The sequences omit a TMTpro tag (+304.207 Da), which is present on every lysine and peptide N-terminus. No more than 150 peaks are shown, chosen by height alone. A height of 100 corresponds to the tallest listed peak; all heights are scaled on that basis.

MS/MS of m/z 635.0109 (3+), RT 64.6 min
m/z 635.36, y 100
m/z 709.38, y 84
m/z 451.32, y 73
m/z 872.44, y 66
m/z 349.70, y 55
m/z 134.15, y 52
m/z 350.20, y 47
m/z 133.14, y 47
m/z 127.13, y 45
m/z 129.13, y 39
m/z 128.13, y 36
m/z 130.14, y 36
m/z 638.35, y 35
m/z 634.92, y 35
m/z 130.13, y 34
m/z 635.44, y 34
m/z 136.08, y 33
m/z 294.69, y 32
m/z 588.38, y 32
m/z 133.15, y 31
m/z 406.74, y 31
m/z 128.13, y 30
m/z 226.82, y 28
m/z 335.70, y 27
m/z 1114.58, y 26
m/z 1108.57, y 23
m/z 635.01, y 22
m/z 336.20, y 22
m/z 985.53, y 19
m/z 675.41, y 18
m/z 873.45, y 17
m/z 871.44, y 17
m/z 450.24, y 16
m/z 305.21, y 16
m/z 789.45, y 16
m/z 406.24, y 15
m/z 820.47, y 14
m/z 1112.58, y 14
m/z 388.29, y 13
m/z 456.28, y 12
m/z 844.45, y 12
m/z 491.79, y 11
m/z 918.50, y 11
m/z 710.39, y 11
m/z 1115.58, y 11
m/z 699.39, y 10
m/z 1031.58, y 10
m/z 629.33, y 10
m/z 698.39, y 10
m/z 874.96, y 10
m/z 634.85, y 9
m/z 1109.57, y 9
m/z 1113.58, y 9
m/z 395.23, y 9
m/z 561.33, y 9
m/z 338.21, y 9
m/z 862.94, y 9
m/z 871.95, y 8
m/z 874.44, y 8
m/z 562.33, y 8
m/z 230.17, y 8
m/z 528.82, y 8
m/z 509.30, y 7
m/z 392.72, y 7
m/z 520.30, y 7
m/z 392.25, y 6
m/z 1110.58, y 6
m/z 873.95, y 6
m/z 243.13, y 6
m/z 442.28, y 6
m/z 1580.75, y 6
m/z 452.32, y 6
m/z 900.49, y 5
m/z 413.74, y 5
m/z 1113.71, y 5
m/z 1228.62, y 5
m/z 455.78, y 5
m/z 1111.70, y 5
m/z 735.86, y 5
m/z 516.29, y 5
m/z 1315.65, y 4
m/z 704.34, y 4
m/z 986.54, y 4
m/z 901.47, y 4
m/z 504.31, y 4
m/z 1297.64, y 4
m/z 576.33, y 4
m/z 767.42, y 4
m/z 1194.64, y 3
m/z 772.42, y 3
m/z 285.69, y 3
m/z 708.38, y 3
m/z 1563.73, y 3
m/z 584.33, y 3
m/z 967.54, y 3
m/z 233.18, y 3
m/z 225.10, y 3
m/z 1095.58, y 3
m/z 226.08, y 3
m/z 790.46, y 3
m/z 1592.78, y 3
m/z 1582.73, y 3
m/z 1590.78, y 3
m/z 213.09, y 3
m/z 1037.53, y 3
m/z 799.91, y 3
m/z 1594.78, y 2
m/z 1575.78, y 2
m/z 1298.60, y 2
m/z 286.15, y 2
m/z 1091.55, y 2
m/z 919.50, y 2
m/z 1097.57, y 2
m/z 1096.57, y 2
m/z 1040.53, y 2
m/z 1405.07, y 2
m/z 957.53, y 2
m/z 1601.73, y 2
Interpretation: GFEAYLENSHK
How sure: 99%
Next best: n/a
Modified residues: only the fixed ones | Formula: C74[13C]14H133N17[15N]4O25 | Calculated monoisotopic mass: 1902.0133 Da | Matched intensity: 56% | Precursor neutral mass: 1902.011 Da | Order not shown by the fragments: G1-F2
Explained peaks:
- 451.32: y1+
- 588.38: y2+
- 294.69: y2++
- 675.41: y3+
- 338.21: y3++
- 789.45: y4+
- 395.23: y4++
- 918.50: y5+
- 1031.58: y6+
- 516.29: y6++
- 1194.64: y7+
- 509.30: b2+
- 638.35: b3+
- 709.38: b4+
- 872.44: b5+
- 985.53: b6+
- 1114.58: b7+
- 1228.62: b8+
- 1315.65: b9+
- 772.42: y4-NH3+
- 900.49: y5-H2O+
- 901.47: y5-NH3+
- 1297.64: b9-H2O+
- 844.45: a5+
- 957.53: a6+
- 629.33: precursor-NH3+++
- 635.01: precursor+++
- 225.10: SH internal
- 243.13: LE internal
- 136.08: Imm-Y
- 305.21: whole tag
- 127.13: tag reporter
- 128.13: tag reporter
- 128.13: tag reporter
- 129.13: tag reporter
- 130.13: tag reporter
- 130.14: tag reporter
- 133.14: tag reporter
- 133.15: tag reporter
- 134.15: tag reporter
- 452.32: y1+ 13C
- 710.39: b4+ 13C
- 790.46: y4+ 13C
- 873.45: b5+ 13C
- 919.50: y5+ 13C
- 986.54: b6+ 13C
- 1115.58: b7+ 13C

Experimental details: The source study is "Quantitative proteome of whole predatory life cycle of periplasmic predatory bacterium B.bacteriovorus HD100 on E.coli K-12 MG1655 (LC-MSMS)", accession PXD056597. Species of origin: Bdellovibrio bacteriovorus HD100. Cell pellets boiled in SDS/DTT, SP3 cleanup, trypsin digestion, TMTpro 18-plex labelling with pooled reference, high-pH reversed-phase prefractionation into 9 pools, nano-LC C18 DDA on Orbitrap with HCD. Sample details: strain: HD100 and K-12 MG1655; material: cell pellet; genotype: wild type; medium: Ca/HEPES buffer. Protease used: trypsin. Measurements were performed with Orbitrap Fusion Lumos as the instrument.